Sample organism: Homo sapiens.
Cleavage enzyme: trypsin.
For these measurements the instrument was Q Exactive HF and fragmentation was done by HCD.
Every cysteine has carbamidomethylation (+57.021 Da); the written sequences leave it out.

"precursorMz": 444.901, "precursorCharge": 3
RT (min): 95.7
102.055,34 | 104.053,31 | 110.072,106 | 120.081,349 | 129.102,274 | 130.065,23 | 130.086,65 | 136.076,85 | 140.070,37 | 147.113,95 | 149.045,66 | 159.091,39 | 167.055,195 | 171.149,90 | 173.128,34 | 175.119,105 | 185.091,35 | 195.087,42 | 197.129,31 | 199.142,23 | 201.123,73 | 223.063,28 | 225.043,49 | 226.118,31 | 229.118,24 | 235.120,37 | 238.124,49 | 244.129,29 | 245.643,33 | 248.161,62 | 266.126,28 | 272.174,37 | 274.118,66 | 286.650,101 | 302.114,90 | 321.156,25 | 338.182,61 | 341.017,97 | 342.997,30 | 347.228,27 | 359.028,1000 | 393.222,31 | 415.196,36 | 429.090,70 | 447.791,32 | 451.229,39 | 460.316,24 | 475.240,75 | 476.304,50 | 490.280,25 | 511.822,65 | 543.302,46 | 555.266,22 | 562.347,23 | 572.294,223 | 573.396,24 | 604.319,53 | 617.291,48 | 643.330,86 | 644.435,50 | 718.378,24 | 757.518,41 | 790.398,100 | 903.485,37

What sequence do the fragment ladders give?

Precursor m/z 444.901, charge 3+, neutral mass 1331.681 Da.

From a start of water plus a proton (19.018), the y ions read from the C-terminal end:
y1 175.119: +156.101 = R
y2 338.182: +163.063 = Y
y3 475.240: +137.058 = H
y4 572.294: +97.054 = P
y5 643.330: +71.036 = A
y6 790.398: +147.068 = F
y7 903.485: +113.087 = L/I
Gap between the last y ion and the whole peptide (MH+): 429.20 = unidentified residues

The steps fix (429.20 Da)LFAPHYR, where a mass stands for residues that they leave open. Any L could be I.

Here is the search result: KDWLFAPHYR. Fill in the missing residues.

KDW weighs 429.201, for the gap of 429.20.
Calculated mass 1331.677 Da; observed 1331.681 Da.

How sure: 0.99
Assignments: 110.072 -> immonium H | 120.081 -> immonium F | 136.076 -> immonium Y | 159.091 -> immonium W | 175.119 -> y1+ | 226.118 -> b2-H2O+ | 238.124 -> y3++ | 244.129 -> b2+ | 286.650 -> y4++ | 321.156 -> y2-NH3+ | 338.182 -> y2+ | 415.196 -> int. DWL | 475.240 -> y3+ | 555.266 -> y4-NH3+ | 572.294 -> y4+ | 643.330 -> y5+ | 790.398 -> y6+ | 903.485 -> y7+